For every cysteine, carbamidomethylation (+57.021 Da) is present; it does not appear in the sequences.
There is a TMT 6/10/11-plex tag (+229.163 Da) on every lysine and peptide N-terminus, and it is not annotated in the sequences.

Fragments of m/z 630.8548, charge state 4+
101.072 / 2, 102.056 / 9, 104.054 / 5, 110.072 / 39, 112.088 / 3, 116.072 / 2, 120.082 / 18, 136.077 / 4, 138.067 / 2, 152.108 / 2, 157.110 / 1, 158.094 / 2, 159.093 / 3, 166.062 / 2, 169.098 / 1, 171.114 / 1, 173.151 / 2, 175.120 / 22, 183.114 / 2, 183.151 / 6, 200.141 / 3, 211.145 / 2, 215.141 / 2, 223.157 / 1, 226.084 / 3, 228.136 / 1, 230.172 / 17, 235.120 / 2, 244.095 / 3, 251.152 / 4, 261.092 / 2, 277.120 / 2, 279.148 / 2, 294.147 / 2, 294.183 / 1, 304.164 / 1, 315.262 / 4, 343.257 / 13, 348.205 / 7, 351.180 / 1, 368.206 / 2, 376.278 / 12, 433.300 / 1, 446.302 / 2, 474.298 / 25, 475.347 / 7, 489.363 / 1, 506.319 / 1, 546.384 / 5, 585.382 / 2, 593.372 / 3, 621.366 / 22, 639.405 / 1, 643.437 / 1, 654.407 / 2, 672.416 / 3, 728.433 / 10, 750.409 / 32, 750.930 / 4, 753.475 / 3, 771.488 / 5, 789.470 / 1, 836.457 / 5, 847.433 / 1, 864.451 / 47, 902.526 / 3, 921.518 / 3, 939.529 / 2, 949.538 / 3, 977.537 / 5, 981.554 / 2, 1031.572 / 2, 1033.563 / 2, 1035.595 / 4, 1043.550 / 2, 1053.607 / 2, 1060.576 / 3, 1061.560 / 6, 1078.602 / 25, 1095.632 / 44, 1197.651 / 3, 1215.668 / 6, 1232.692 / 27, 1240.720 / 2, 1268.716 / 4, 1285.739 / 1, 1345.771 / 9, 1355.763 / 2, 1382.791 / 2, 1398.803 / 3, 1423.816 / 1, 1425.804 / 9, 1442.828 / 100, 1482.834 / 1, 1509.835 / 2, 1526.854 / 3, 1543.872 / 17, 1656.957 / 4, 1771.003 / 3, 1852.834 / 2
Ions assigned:
175.120,y1
304.164,y2
728.433,y6
1095.632,y9
1232.692,y10
1345.771,y11
1442.828,y12
1543.872,y13
1656.957,y14
1771.003,y15
343.257,b1
474.298,b2
621.366,b3
750.409,b4
864.451,b5
977.537,b6
157.110,y1-H2O
158.094,y1-NH3
981.554,y8-NH3
1078.602,y9-NH3
1215.668,y10-NH3
1526.854,y13-NH3
847.433,b5-NH3
1060.576,b7-H2O
1061.560,b7-NH3
315.262,a1
446.302,a2
593.372,a3
836.457,a5
949.538,a6
183.151,internal-PL-CO
200.141,internal-NL-CO
211.145,internal-PL
215.141,internal-LT
223.157,internal-LH-CO
226.084,internal-EN-H2O
228.136,internal-NL
235.120,internal-HP
244.095,internal-EN
251.152,internal-LH
277.120,internal-FE
348.205,internal-PLH
368.206,internal-PNR
102.056,Imm-E
104.054,Imm-M
110.072,Imm-H
112.088,Imm-R-NH3
120.082,Imm-F
230.172,cleaved tag
Peptide call: IMFENLTPLHPNRPLTLER
ID confidence: high
Elemental formula: C111[13C]4H187N30[15N]O30S
Theoretical neutral mass: 2519.3885 Da
Precursor mass error: +0.6 ppm
Matched intensity: 81%
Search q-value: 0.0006
Source protein: Transcription termination factor Rho (rho, A0AAE5ZEC5)
Protein positions: 131-149
Measured neutral mass: 2519.390 Da

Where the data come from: The sample under study is from Cupriavidus necator H16. Conditions of this sample: strain: H16; material: cells. Digestion protease: trypsin. The mass spectrometer was Q Exactive. Charge deconvolution was applied to those fragments whose charge was readable.